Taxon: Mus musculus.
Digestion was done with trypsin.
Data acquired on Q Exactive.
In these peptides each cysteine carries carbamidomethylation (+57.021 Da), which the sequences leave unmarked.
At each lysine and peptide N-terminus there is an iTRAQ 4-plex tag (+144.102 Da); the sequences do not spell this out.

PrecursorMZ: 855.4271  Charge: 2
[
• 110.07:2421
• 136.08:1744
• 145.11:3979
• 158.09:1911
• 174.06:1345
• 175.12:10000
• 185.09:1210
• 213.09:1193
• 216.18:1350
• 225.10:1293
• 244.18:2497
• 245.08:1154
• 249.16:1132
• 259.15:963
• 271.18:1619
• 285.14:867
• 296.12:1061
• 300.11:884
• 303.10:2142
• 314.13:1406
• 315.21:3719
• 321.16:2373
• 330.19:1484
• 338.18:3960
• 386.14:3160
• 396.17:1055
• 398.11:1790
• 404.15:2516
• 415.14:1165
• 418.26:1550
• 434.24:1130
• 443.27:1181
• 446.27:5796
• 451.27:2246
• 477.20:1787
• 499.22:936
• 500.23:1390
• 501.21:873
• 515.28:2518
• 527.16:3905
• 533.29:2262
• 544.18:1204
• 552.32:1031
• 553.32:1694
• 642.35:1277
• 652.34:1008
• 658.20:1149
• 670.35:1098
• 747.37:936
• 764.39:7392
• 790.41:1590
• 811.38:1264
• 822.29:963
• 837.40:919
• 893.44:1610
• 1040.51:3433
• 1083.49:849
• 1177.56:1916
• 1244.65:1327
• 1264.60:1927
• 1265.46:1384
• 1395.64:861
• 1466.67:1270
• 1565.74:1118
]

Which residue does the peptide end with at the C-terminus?
Arginine (R).

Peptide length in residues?
13 residues long.

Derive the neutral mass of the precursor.
Mass (neutral) 1708.840 Da, computed as (m/z − 1.00728) × 2.

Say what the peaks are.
[(110.07, "imm(H)"), (136.08, "imm(Y)"), (145.11, "tag ion"), (158.09, "y1-NH3"), (175.12, "y1"), (185.09, "int PS"), (216.18, "a1"), (225.10, "int SH"), (244.18, "b1"), (271.18, "y2-NH3"), (285.14, "int HF"), (296.12, "int EPS-H2O"), (314.13, "int EPS"), (315.21, "b2"), (418.26, "a3"), (434.24, "y3-NH3"), (451.27, "y3"), (477.20, "int PSEY"), (501.21, "int SHFE"), (515.28, "b4-H2O"), (533.29, "b4"), (642.35, "a5"), (652.34, "b5-H2O"), (670.35, "b5"), (747.37, "y6-NH3"), (764.39, "y6"), (893.44, "y7"), (1040.51, "y8"), (1177.56, "y9"), (1264.60, "y10"), (1395.64, "y11"), (1466.67, "y12")]

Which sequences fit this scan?
#1 VAMSHFEPSEYIR, very strong

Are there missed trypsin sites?
No missed cleavages.